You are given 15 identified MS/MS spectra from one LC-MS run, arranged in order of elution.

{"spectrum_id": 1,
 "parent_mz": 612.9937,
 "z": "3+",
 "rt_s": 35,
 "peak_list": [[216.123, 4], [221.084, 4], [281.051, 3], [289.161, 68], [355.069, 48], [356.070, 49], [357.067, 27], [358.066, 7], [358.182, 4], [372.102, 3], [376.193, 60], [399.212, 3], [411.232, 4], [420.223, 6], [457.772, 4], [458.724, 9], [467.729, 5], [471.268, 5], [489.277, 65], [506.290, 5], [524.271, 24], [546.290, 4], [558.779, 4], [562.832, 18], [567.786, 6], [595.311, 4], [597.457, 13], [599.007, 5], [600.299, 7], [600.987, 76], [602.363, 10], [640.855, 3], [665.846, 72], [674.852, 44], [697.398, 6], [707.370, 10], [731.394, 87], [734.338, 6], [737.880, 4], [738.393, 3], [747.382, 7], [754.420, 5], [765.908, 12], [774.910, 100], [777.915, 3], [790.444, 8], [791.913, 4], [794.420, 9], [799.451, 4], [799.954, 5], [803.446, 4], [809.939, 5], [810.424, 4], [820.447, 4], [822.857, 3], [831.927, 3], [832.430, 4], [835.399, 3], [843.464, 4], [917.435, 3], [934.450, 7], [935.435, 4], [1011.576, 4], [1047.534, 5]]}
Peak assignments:
ion	m/z
y3+ +GGR	289.16
y4+ +S	376.19
y5+ +L	489.28
y6+ +L	602.36
y8+ +ST	790.44
b7+	734.34
b9+ +TV	934.45
b10+ +L	1047.53
y4-H2O+	358.18
y5-H2O+	471.27
Best candidate: SPDSYALTVLSTLLSGGR
Assignment confidence: strong, 90%
Close rivals: nothing close
PTMs: none; Molecular formula: C80H133N21O28; Intensity explained: 24%; Backbone bonds with an ion: 7 of 17; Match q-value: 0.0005

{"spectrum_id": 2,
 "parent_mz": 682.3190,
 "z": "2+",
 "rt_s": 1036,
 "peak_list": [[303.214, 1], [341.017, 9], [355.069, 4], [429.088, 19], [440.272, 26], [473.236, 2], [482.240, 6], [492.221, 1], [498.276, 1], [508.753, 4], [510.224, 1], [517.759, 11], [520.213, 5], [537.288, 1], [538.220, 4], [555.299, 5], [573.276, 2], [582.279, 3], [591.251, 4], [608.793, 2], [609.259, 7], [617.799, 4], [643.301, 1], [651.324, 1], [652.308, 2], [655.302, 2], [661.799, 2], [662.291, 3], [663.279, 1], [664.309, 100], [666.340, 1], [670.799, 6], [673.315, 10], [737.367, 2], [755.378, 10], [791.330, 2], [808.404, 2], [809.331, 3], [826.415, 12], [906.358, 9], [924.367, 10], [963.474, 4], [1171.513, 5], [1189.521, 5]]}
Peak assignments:
ion	m/z
y2+ +KR	303.21
y3+ +H	440.27
y4+ +D	555.30
y6+ +AE	755.38
y7+ +A	826.42
y8+ +H	963.47
y8++	482.24
y9++ +A	517.76
y10++ +E	582.28
y11++ +A	617.80
b5+	538.22
b6+ +A	609.26
b9+ +AED	924.37
b11+ +HK	1189.52
y4-H2O+	537.29
y6-H2O+	737.37
y7-H2O+	808.40
y8-H2O++	473.24
y9-H2O++	508.75
y10-H2O++	573.28
y11-H2O++	608.79
b5-H2O+	520.21
b6-H2O+	591.25
b7-H2O+	662.29
b8-H2O+	791.33
b9-H2O+	906.36
b11-H2O+	1171.51
parent-H2O++	673.32
Best candidate: EAEAHAAEDHKR
Assignment confidence: very strong, 99%
Close rivals: nothing close
PTMs: none; Molecular formula: C55H86N20O21; Intensity explained: 51%; Backbone bonds with an ion: 10 of 11; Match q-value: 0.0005

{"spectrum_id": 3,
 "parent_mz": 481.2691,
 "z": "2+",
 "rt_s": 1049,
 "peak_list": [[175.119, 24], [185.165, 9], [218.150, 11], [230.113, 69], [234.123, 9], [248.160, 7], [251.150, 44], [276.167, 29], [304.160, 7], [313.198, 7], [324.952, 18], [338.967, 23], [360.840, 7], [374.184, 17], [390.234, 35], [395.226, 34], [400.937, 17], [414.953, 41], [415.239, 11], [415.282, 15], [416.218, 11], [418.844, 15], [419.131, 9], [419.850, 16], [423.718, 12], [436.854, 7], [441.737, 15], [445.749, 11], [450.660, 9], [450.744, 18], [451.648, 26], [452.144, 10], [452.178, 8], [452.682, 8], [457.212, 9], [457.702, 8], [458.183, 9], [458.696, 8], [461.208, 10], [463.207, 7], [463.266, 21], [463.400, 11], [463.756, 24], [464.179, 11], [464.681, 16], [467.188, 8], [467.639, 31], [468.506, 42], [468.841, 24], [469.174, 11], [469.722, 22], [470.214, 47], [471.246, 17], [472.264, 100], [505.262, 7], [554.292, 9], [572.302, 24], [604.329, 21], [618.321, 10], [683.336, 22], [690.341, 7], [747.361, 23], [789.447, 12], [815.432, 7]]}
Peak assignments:
ion	m/z
y2+ +TK	248.16
y4+ +AA	390.23
y5+ +D	505.26
y6+ +V	604.33
y8+ +GK	789.45
y8++	395.23
y9++ +T	445.75
b3+ +ATG	230.11
b6+ +KVD	572.30
b9+ +AAT	815.43
b6-H2O+	554.29
parent-H2O++	472.26
Best candidate: ATGKVDAATK
Assignment confidence: very strong, 99%
Close rivals: nothing close
PTMs: none; Molecular formula: C40H72N12O15; Intensity explained: 28%; Backbone bonds with an ion: 8 of 9; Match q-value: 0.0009

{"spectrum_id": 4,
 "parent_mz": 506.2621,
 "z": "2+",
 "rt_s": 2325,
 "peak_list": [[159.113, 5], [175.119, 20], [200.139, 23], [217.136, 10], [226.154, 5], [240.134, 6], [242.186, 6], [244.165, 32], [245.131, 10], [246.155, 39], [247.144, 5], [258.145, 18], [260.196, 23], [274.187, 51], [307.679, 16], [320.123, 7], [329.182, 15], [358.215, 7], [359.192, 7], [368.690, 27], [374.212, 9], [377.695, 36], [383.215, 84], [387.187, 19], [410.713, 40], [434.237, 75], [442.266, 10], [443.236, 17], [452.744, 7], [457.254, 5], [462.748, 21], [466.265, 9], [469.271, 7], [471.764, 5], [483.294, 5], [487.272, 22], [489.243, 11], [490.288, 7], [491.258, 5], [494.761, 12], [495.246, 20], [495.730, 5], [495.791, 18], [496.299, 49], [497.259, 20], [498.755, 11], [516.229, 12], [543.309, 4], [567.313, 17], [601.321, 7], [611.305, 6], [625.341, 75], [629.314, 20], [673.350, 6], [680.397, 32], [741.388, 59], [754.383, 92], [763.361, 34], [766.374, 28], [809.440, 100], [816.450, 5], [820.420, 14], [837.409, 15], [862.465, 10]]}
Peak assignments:
ion	m/z
y1+ +R	175.12
y2+ +A	246.16
y3+ +H	383.22
y4+ +I	496.30
y5+ +E	625.34
y6+ +E	754.38
y6++	377.70
y7++ +I	434.24
y8++ +G	462.75
b3+ +SGI	258.15
b4+ +E	387.19
b5+ +E	516.23
b6+ +I	629.31
b7+ +H	766.37
b8+ +A	837.41
y6-H2O++	368.69
b3-H2O+	240.13
b6-H2O+	611.31
a4+	359.19
a6+	601.32
parent-H2O++	497.26
Best candidate: SGIEEIHAR
Assignment confidence: very strong, 99%
Close rivals: nothing close
PTMs: none; Molecular formula: C42H70N14O15; Intensity explained: 48%; Backbone bonds with an ion: 8 of 8; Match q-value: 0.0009

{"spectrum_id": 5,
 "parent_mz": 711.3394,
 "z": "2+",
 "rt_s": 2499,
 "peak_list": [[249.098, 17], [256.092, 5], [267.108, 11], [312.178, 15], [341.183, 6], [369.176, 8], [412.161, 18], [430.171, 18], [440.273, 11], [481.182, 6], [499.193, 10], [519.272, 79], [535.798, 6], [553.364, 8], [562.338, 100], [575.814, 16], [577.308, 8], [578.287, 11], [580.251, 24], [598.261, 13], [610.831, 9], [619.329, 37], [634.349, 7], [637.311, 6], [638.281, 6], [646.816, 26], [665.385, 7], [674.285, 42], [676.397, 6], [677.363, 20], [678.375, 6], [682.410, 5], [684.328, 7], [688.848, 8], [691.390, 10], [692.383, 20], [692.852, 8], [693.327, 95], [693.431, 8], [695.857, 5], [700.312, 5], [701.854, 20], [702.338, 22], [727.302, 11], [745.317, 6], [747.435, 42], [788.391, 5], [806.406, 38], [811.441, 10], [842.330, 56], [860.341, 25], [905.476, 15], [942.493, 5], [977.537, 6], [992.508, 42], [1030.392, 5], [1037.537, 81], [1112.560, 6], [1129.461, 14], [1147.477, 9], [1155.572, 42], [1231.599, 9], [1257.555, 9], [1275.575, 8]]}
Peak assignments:
ion	m/z
y5+	562.34
y6+ +D	677.36
y7+ +E	806.41
y8+ +V	905.48
y9+ +S	992.51
y10+ +Y	1155.57
y10++	578.29
y11++ +H	646.82
b2+ +EH	267.11
b3+ +Y	430.17
b6+ +SVE	745.32
b7+ +D	860.34
b10+ +GMV	1147.48
b11+ +K	1275.58
b11++	638.28
y7-H2O+	788.39
b2-H2O+	249.10
b3-H2O+	412.16
b4-H2O+	499.19
b5-H2O+	598.26
b6-H2O+	727.30
b7-H2O+	842.33
b9-H2O+	1030.39
b10-H2O+	1129.46
b11-H2O+	1257.56
parent-H2O++	702.34
Best candidate: EHYSVEDGMVKK
Assignment confidence: very strong, 99%
Close rivals: nothing close
PTMs: none; Molecular formula: C61H96N16O21S; Intensity explained: 46%; Backbone bonds with an ion: 9 of 11; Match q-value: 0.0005

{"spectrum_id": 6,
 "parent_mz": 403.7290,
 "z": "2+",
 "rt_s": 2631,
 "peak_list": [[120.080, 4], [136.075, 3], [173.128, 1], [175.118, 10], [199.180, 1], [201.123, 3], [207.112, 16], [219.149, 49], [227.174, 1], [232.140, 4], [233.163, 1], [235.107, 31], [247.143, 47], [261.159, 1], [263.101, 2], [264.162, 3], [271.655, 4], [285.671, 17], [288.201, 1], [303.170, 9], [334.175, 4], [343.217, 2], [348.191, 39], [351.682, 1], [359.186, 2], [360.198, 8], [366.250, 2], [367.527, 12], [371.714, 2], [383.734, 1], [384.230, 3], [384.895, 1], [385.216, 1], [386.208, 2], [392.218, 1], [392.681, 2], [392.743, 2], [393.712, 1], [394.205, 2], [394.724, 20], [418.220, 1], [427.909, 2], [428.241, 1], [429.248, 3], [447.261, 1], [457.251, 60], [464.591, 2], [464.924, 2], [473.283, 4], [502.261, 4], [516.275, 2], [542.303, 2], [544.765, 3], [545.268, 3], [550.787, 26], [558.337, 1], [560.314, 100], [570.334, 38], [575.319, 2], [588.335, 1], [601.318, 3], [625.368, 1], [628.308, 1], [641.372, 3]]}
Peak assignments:
ion	m/z
y1+ +R	175.12
y2+ +G	232.14
y3+ +Q	360.20
y4+ +I	473.28
y5+ +S	560.31
b2+ +FV	247.14
b3+ +S	334.18
b4+ +I	447.26
b5+ +Q	575.32
y5-H2O+	542.30
y5-H2O++	271.66
y6-H2O+	641.37
b4-H2O+	429.25
a2+	219.15
parent-H2O++	394.72
SI-CO internal	173.13
SI internal	201.12
immonium F	120.08
Best candidate: FVSIQGR
Assignment confidence: strong, 95%
Close rivals: nothing close
PTMs: none; Molecular formula: C36H59N11O10; Intensity explained: 46%; Backbone bonds with an ion: 5 of 6; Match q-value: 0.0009

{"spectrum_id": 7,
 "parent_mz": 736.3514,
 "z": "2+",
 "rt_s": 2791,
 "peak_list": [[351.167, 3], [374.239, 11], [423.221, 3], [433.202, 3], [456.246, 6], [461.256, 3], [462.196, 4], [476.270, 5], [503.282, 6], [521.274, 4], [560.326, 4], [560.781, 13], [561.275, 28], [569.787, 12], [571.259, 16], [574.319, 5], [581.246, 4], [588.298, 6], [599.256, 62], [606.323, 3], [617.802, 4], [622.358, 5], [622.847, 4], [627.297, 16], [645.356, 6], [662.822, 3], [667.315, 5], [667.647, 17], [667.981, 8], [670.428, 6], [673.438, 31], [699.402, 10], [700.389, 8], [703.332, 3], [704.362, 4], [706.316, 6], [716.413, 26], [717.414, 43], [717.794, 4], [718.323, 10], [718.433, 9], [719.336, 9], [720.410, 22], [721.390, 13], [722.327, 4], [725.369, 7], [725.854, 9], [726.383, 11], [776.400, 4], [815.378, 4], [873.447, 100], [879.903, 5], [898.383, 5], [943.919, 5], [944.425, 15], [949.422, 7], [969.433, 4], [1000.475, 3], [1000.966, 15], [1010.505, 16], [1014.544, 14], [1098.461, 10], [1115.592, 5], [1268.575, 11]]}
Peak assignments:
ion	m/z
y4+	374.24
y5+ +E	503.28
y6+ +A	574.32
y7+ +A	645.36
y8+ +M	776.40
y9+ +P	873.45
y10+ +H	1010.51
y11++ +Q	569.79
y12++ +D	627.30
y13++ +A	662.82
b4+	462.20
b5+ +H	599.26
b8+ +PMA	898.38
b9+ +A	969.43
b10+ +E	1098.46
b12+ +GI	1268.58
y11-H2O++	560.78
y11-NH3++	561.28
b5-H2O+	581.25
a5+	571.26
Best candidate: FADQHPMAAEGIGK
Assignment confidence: very strong, 99%
Close rivals: nothing close
PTMs: none; Molecular formula: C64H98N18O20S; Intensity explained: 46%; Backbone bonds with an ion: 11 of 13; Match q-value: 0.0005

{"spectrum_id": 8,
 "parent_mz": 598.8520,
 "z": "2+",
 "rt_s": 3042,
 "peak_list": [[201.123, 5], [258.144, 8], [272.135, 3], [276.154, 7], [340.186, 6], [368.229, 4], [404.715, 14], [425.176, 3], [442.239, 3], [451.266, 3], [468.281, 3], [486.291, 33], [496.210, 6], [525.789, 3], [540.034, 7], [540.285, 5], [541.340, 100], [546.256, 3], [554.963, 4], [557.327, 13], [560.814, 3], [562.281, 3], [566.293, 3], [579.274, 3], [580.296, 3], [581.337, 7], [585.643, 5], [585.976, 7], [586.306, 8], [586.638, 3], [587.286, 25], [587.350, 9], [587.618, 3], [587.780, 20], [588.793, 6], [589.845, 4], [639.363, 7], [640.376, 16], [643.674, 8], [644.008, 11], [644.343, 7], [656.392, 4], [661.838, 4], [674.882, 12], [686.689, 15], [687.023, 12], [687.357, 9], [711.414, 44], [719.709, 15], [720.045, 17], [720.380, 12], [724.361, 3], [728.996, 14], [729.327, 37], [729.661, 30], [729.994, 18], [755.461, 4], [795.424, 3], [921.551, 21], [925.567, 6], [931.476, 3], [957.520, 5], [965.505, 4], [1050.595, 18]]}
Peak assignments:
ion	m/z
y2+ +EK	276.15
y4+ +PI	486.29
y5+ +A	557.33
y6+ +V	656.39
y7+ +V	755.46
y9+ +GI	925.57
y10++ +R	541.34
b2+ +DR	272.14
b4+ +GI	442.24
b6+ +VV	640.38
b7+ +A	711.41
b9+ +PI	921.55
b10+ +E	1050.60
y2-H2O+	258.14
y4-H2O+	468.28
y6-NH3+	639.36
parent-H2O++	589.85
PIE internal	340.19
Best candidate: DRGIVVAPIEK
Assignment confidence: very strong, 99%
Close rivals: nothing close
PTMs: none; Molecular formula: C53H93N15O16; Intensity explained: 43%; Backbone bonds with an ion: 8 of 10; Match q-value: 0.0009

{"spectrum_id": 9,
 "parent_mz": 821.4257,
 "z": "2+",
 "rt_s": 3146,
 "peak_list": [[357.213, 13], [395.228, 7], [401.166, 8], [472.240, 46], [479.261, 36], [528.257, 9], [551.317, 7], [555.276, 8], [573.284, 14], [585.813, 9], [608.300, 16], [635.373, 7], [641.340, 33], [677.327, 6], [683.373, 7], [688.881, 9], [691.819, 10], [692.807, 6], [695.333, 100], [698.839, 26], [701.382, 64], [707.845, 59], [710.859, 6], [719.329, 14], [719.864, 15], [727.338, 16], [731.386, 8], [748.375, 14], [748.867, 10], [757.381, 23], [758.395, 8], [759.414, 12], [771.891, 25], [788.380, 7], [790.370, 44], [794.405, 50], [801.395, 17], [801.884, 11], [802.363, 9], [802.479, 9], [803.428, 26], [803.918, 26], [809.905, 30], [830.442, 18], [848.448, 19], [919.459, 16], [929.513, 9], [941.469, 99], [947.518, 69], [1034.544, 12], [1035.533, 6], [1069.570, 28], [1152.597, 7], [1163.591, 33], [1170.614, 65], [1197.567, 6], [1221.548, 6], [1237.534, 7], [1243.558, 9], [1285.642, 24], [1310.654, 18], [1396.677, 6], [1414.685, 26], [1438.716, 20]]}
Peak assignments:
ion	m/z
y4+	479.26
y5+ +E	608.30
y6+ +S	695.33
y7+ +V	794.41
y8+ +F	941.47
y9+ +K	1069.57
y10+ +T	1170.61
y10++	585.81
y11+ +D	1285.64
y12+ +E	1414.69
y12++	707.85
y13++ +K	771.89
b3+ +VKE	357.21
b4+ +D	472.24
b5+ +T	573.28
b6+ +K	701.38
b7+ +F	848.45
b8+ +V	947.52
b9+ +S	1034.54
b10+ +E	1163.59
b11+ +F	1310.65
b12+ +Q	1438.72
b12++	719.86
b13++ +G	748.38
y6-H2O+	677.33
y10-H2O+	1152.60
y12-H2O+	1396.68
y12-H2O++	698.84
b5-H2O+	555.28
b6-H2O+	683.37
b7-H2O+	830.44
b8-H2O+	929.51
b12-H2O++	710.86
Best candidate: VKEDTKFVSEFQGK
Assignment confidence: very strong, 99%
Close rivals: nothing close
PTMs: none; Molecular formula: C74H116N18O24; Intensity explained: 70%; Backbone bonds with an ion: 13 of 13; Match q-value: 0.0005

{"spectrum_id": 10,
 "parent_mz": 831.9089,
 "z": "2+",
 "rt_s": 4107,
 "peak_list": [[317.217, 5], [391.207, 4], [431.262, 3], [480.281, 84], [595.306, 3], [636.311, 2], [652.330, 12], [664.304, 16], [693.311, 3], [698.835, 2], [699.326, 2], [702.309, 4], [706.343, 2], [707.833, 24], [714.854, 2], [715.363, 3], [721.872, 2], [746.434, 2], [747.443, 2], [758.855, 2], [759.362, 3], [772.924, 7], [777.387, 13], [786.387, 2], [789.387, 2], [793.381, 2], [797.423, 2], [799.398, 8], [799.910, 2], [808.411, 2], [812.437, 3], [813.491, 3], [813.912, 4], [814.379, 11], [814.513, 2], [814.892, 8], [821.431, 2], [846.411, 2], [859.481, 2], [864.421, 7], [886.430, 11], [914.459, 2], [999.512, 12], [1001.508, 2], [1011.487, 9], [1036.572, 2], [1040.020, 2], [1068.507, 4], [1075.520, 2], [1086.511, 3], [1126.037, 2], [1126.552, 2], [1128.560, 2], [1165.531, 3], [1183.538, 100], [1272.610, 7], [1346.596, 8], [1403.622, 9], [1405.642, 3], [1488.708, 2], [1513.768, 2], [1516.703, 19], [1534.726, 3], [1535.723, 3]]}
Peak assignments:
ion	m/z
y3+ +GLK	317.22
y4+ +Y	480.28
y5+ +D	595.31
y6+ +G	652.33
y7+ +F	799.40
y8+ +S	886.43
y9+ +L	999.51
y10+ +E	1128.56
y12+ +GS	1272.61
y13++ +R	714.85
b3+ +AYR	391.21
b6+ +GSE	664.30
b7+ +L	777.39
b8+ +S	864.42
b9+ +F	1011.49
b10+ +G	1068.51
b11+ +D	1183.54
b12+ +Y	1346.60
b13+ +G	1403.62
b13++	702.31
b14+ +L	1516.70
b14++	758.86
y13-NH3++	706.34
b8-H2O+	846.41
b11-H2O+	1165.53
b13-H2O++	693.31
a6+	636.31
a14+	1488.71
y13++ isotope	715.36
b14++ isotope	759.36
Best candidate: AYRGSELSFGDYGLK
Assignment confidence: very strong, 99%
Close rivals: nothing close
PTMs: none; Molecular formula: C75H111N19O24; Intensity explained: 76%; Backbone bonds with an ion: 12 of 14; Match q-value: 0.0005

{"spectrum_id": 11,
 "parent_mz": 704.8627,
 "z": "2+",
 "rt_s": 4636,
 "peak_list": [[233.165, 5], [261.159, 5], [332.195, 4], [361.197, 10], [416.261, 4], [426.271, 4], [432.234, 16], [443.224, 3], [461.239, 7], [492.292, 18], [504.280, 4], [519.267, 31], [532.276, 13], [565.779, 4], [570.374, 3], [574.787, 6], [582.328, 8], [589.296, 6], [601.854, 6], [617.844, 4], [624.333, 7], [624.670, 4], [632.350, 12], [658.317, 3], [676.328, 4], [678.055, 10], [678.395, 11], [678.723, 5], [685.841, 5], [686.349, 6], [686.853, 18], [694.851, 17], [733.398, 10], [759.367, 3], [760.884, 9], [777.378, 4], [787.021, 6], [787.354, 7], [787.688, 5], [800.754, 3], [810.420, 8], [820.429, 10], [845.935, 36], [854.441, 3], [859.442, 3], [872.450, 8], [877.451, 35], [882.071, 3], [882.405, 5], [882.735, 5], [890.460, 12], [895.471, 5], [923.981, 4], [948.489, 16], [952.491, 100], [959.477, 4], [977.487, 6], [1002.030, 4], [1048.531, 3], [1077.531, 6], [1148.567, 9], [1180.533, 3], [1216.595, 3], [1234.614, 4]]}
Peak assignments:
ion	m/z
y2+ +WR	361.20
y3+ +A	432.23
y4+ +S	519.27
y5+ +L	632.35
y6+ +T	733.40
y7+ +S	820.43
y8+ +G	877.45
y9+ +A	948.49
y10+ +E	1077.53
y11+ +A	1148.57
y11++	574.79
b2+ +LF	261.16
b3+ +A	332.20
b4+ +E	461.24
b5+ +A	532.28
b6+ +G	589.30
b7+ +S	676.33
b8+ +T	777.38
b9+ +L	890.46
b10+ +S	977.49
b11+ +A	1048.53
b12+ +W	1234.61
y8-H2O+	859.44
y11-H2O++	565.78
b4-H2O+	443.22
b7-H2O+	658.32
b8-H2O+	759.37
b9-H2O+	872.45
b10-H2O+	959.48
b12-H2O+	1216.60
a2+	233.17
a5+	504.28
Best candidate: LFAEAGSTLSAWR
Assignment confidence: very strong, 99%
Close rivals: nothing close
PTMs: none; Molecular formula: C64H97N17O19; Intensity explained: 44%; Backbone bonds with an ion: 11 of 12; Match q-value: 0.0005

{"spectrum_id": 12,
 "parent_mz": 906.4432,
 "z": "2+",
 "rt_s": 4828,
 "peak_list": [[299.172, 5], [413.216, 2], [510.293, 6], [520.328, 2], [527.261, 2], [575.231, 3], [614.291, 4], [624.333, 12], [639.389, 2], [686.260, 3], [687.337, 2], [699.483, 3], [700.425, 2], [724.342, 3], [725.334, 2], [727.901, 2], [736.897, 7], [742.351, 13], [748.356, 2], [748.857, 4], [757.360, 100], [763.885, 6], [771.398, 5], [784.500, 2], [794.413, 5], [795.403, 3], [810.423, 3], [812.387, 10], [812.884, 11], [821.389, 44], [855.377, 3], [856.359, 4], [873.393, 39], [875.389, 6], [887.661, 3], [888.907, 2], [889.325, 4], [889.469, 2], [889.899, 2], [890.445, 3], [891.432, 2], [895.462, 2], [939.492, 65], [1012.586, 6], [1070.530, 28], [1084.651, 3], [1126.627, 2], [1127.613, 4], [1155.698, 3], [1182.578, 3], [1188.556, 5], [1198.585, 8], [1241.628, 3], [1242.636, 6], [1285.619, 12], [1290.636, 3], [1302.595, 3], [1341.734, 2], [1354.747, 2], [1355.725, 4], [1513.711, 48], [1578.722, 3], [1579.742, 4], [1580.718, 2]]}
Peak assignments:
ion	m/z
y4+	510.29
y5+ +N	624.33
y6+ +F	771.40
y8+ +PA	939.49
y9+ +M	1070.53
y10+ +Q	1198.59
y11+ +S	1285.62
y13+ +PM	1513.71
y13++	757.36
y14++ +Q	821.39
b3+ +AVQ	299.17
b5+ +PM	527.26
b6+ +S	614.29
b7+ +Q	742.35
b8+ +M	873.39
b11+ +PAF	1188.56
b12+ +N	1302.60
b14+ +YL	1578.72
y13-H2O++	748.36
y13-NH3++	748.86
y14-H2O++	812.39
y14-NH3++	812.88
b7-H2O+	724.34
b7-NH3+	725.33
b8-H2O+	855.38
b8-NH3+	856.36
PMSQM internal	575.23
Best candidate: AVQPMSQMPAFNYLSK
Assignment confidence: very strong, 99%
Close rivals: nothing close
PTMs: none; Molecular formula: C81H126N20O23S2; Intensity explained: 79%; Backbone bonds with an ion: 10 of 15; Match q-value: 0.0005

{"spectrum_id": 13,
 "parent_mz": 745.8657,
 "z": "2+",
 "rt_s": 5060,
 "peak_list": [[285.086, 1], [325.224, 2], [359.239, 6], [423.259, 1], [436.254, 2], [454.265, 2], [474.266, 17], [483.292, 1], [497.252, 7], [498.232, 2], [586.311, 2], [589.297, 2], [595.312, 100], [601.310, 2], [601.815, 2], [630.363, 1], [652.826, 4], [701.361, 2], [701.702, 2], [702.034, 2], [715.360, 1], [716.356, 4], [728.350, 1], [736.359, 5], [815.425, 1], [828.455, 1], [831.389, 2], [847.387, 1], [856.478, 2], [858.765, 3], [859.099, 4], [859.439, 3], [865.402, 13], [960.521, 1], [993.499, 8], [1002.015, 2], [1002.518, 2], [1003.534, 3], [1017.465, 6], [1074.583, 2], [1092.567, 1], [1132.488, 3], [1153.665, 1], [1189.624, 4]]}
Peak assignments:
ion	m/z
y3+ +LAR	359.24
y4+ +D	474.27
y5+ +D	589.30
y6+ +F	736.36
y7+ +E	865.40
y8+ +K	993.50
y8++	497.25
y9+ +V	1092.57
y10+ +P	1189.62
y10++	595.31
y11++ +D	652.83
b4+	498.23
b8+	1017.47
b9+ +D	1132.49
y7-H2O+	847.39
y10-H2O++	586.31
PVK internal	325.22
PVKE internal	454.27
PVKEFD internal	716.36
Best candidate: WDPVKEFDDLAR
Assignment confidence: very strong, 99%
Close rivals: nothing close
PTMs: none; Molecular formula: C68H99N17O21; Intensity explained: 81%; Backbone bonds with an ion: 9 of 11; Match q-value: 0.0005

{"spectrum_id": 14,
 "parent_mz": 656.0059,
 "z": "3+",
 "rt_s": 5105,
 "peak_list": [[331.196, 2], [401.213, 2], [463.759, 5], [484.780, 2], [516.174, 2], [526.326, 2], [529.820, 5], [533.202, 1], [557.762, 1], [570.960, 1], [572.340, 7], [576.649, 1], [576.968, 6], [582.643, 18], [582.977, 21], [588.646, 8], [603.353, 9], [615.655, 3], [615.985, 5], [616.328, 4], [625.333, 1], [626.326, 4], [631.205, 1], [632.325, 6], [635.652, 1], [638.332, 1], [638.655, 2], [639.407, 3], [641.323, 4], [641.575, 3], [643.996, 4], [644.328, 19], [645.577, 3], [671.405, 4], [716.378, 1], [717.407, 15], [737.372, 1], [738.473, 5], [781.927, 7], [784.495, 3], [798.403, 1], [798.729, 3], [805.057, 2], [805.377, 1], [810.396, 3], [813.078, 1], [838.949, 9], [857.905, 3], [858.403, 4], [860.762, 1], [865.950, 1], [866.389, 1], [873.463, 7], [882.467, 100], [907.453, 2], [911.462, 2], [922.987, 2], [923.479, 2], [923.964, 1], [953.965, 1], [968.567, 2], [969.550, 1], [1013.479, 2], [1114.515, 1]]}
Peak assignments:
ion	m/z
y9++	529.82
y10++ +F	603.35
y12++ +DL	717.41
y13++ +E	781.93
y14++ +N	838.95
y15++ +S	882.47
y15+++	588.65
y16+++ +M	632.33
b5+	533.20
y15-H2O++	873.46
b5-NH3+	516.17
b6-NH3+	631.21
Best candidate: AMSNEDLFTNLNTVLKR
Assignment confidence: strong, 90%
Close rivals: nothing close
PTMs: none; Molecular formula: C84H140N24O28S; Intensity explained: 48%; Backbone bonds with an ion: 7 of 16; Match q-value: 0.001

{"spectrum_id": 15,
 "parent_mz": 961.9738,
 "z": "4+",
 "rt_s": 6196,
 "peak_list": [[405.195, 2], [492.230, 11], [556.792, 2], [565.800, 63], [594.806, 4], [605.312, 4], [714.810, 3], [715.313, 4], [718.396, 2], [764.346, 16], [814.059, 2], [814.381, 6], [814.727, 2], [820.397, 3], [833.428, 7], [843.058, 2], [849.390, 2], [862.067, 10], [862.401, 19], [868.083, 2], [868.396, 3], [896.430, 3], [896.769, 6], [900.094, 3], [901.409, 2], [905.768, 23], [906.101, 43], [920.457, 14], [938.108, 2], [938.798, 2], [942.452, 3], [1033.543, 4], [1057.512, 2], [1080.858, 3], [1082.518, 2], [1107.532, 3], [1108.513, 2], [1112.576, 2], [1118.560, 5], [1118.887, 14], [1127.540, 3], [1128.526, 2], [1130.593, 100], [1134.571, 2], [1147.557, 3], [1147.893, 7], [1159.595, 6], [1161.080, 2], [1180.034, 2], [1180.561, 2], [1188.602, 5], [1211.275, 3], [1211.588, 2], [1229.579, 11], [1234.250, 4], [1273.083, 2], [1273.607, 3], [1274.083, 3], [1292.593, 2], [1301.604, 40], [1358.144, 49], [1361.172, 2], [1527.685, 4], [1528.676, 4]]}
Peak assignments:
ion	m/z
y3+ +EEK	405.20
y4+ +S	492.23
y5+ +L	605.31
y6+ +L	718.40
y7+ +D	833.43
y8+ +S	920.46
y9+ +I	1033.54
y10+ +P	1130.59
y10++	565.80
y21++	1159.60
b14++	714.81
b15+ +V	1527.69
b15++	764.35
b22++	1180.03
b23++ +V	1229.58
b24++ +S	1273.08
b25++ +G	1301.60
b25+++	868.08
b26++ +I	1358.14
b26+++	905.77
b27+++ +P	938.11
b31+++	1080.86
b32+++ +L	1118.56
b33+++ +S	1147.56
y10-H2O+	1112.58
y10-H2O++	556.79
b25-H2O++	1292.59
b14++ isotope	715.31
b26+++ isotope	906.10
b32+++ isotope	1118.89
b33+++ isotope	1147.89
b15+ isotope	1528.68
Best candidate: DVNAFVIGGHGDDMVPFIHYSSVSGIPISDLLSEEK
Assignment confidence: strong, 90%
Close rivals: nothing close
PTMs: none; Molecular formula: C172H262N42O56S; Intensity explained: 80%; Backbone bonds with an ion: 14 of 35; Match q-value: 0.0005

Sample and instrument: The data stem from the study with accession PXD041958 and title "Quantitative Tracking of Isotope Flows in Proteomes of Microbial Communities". Chemoautotrophic acid mine drainage biofilms grown in laboratory bioreactors with (15NH4)2SO4 as nitrogen source; whole-cell protein extract digested and analysed by LC-MS/MS on an LTQ Orbitrap Velos with Orbitrap MS2. Sample details: organism: acid mine drainage microbial community; material: biofilm; time: time point 0; setting: laboratory bioreactor, 40 °C, aerobic. The peptides result from digestion with trypsin. The instrument in this experiment was LTQ Orbitrap Velos; ions were fragmented by CID.